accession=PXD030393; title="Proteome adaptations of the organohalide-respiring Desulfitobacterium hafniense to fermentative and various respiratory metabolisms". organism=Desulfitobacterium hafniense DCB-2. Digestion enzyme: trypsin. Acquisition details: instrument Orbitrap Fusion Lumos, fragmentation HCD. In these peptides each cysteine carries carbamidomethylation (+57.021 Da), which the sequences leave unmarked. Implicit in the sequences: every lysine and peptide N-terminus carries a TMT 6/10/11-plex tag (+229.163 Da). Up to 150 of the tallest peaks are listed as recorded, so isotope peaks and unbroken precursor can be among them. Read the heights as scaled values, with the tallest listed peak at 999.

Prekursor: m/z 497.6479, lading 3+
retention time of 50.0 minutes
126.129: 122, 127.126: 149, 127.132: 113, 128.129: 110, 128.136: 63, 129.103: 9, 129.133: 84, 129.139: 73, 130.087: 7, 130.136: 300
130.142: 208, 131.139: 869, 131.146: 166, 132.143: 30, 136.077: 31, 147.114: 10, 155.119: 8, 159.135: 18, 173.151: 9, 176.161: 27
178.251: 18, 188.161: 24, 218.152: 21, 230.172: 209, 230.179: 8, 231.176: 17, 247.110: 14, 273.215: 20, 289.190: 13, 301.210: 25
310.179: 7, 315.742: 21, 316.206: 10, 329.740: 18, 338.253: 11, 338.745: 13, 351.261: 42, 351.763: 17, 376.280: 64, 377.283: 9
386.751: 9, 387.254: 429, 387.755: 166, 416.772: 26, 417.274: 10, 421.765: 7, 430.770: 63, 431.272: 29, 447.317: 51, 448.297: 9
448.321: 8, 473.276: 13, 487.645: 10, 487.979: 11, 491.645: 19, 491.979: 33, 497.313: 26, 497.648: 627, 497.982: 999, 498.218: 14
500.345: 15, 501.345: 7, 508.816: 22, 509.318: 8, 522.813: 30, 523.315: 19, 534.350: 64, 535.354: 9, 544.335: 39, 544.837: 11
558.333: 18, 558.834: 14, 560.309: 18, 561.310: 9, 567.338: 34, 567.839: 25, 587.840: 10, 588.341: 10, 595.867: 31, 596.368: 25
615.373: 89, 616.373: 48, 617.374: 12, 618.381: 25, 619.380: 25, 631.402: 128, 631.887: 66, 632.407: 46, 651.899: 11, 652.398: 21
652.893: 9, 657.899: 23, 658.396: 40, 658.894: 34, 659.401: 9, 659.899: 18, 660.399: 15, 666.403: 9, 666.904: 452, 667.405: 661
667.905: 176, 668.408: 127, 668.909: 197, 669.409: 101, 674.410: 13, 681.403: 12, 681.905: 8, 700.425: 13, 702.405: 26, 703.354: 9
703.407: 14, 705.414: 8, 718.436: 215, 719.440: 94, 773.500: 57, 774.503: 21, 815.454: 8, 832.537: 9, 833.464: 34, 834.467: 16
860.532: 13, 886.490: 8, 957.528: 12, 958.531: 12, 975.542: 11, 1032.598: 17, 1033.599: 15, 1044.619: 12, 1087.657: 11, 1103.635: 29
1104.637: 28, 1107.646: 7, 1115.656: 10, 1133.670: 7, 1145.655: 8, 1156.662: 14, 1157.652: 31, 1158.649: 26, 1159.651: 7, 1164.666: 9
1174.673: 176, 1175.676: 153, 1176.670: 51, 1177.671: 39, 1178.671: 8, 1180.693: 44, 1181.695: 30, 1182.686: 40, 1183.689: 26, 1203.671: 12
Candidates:
- AKDSPSAK 0.99
Chemical formula: C57[13C]12H118N13[15N]3O19; Mass error: +9.8 ppm; Intensity explained: 62%; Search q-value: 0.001; Taxon: Desulfitobacterium hafniense; Neutral mass: 1489.922 Da
Peak labels: 376.280 = y1, 447.317 = y2, 534.350 = y3, 631.402 = y4, 316.206 = y4(2+), 718.436 = y5, 833.464 = y6, 595.867 = y7(2+), 301.210 = b1, 329.740 = b2(2+), 773.500 = b3, 387.254 = b3(2+), 860.532 = b4, 430.770 = b4(2+), 1044.619 = b6, 522.813 = b6(2+), 1115.656 = b7, 558.333 = b7(2+), 700.425 = y5-H2O, 815.454 = y6-H2O, 421.765 = b4-H2O(2+), 273.215 = a1, 832.537 = a4, 1087.657 = a7, 491.645 = parent-H2O(3+), 497.648 = parent(3+), 230.172 = intact tag, 126.129 = tag reporter, 127.126 = tag reporter, 127.132 = tag reporter, 128.129 = tag reporter, 128.136 = tag reporter, 129.133 = tag reporter, 129.139 = tag reporter, 130.136 = tag reporter, 130.142 = tag reporter, 131.139 = tag reporter, 131.146 = tag reporter, 132.143 = tag reporter iso1, 231.176 = intact tag iso1, 377.283 = y1 iso1, 387.755 = b3(2+) iso1, 431.272 = b4(2+) iso1, 448.321 = y2 iso1, 491.979 = parent-H2O(3+) iso1, 497.982 = parent(3+) iso1, 523.315 = b6(2+) iso1, 535.354 = y3 iso1, 558.834 = b7(2+) iso1, 596.368 = y7(2+) iso1, 632.407 = y4 iso1, 719.440 = y5 iso1, 774.503 = b3 iso1, 834.467 = y6 iso1